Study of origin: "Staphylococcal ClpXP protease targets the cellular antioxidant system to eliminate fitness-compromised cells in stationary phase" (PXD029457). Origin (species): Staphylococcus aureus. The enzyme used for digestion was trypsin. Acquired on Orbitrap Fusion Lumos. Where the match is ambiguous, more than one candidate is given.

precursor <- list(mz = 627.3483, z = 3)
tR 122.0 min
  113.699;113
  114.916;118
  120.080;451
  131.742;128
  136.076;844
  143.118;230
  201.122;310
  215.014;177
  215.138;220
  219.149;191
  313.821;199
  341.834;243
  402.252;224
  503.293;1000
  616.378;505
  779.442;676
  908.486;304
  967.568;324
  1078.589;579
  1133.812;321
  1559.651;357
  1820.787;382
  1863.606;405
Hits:
1. LTFLNNVGLEYLTLNR (confidence 0.90)
Matched intensity: 55%
Bond coverage: 6 of 15
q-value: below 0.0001
Organism: Staphylococcus aureus
Neutral mass: 1879.023 Da
Peak assignments:
120.08	immonium F
136.08	immonium Y
215.14	b2
503.29	y4
616.38	y5
779.44	y6
908.49	y7
1078.59	y9